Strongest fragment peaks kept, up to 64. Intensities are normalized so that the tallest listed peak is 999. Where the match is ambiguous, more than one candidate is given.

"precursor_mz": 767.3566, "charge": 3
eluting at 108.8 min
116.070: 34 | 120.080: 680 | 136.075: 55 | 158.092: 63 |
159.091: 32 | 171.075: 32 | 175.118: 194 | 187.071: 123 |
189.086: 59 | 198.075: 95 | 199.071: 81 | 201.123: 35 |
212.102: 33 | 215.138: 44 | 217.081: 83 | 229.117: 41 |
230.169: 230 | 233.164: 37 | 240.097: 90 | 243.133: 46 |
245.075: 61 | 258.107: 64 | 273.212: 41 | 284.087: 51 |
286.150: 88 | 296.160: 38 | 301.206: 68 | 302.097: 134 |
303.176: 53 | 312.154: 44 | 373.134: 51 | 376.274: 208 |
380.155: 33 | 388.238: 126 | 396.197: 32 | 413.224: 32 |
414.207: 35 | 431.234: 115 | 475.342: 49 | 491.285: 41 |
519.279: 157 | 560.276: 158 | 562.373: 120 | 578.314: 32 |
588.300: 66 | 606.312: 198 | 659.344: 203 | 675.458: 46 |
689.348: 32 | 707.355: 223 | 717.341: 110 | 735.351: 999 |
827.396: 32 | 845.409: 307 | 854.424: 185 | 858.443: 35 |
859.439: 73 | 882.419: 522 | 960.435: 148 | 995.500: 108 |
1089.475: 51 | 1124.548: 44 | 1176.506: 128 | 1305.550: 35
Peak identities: {"y1": 175.12, "y2": 303.18, "y3": 431.23, "y4": 560.28, "y5": 659.34, "y7": 845.41, "y8": 960.44, "y9": 1089.48, "y10": 1176.51, "y11": 1305.55, "b1": 301.21, "b2": 388.24, "b3": 519.28, "b4": 606.31, "b5": 735.35, "b6": 882.42, "b7": 995.50, "b8": 1124.55, "y1-NH3": 158.09, "y2-NH3": 286.15, "y3-H2O": 413.22, "y3-NH3": 414.21, "y7-H2O": 827.40, "b4-H2O": 588.30, "b5-H2O": 717.34, "a1": 273.21, "a3": 491.29, "a4": 578.31, "a5": 707.36, "a6": 854.42, "internal-GE": 187.07, "internal-SE-CO": 189.09, "internal-SE-H2O": 199.07, "internal-EV-CO": 201.12, "internal-LE-CO": 215.14, "internal-SE": 217.08, "internal-EV": 229.12, "internal-EQ-H2O": 240.10, "internal-LE": 243.13, "internal-ED": 245.08, "internal-EQ": 258.11, "internal-EDG-H2O": 284.09, "internal-EDG": 302.10, "imm. F": 120.08, "cleaved tag": 230.17}
What it could be:
#1 (tmt)-ASMSEFLESEDGEVEQQR - very high, 99%
Formula: C92[13C]4H151N24[15N]O38S
Precursor mass error: +0.1 ppm
Cleavages seen: 16 of 17
Source protein: Polycomb protein SUZ12 (SUZ12, Q15022)
Order not shown by the fragments: G12-E13

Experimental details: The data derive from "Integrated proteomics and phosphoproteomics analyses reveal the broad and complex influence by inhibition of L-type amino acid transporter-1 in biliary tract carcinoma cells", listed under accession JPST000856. Taxon: Homo sapiens. The sample: strain: HuCCT1; material: biliary tract cancer cells; extract: whole proteome. Peptides were generated by digestion with trypsin. Instrument | Q Exactive.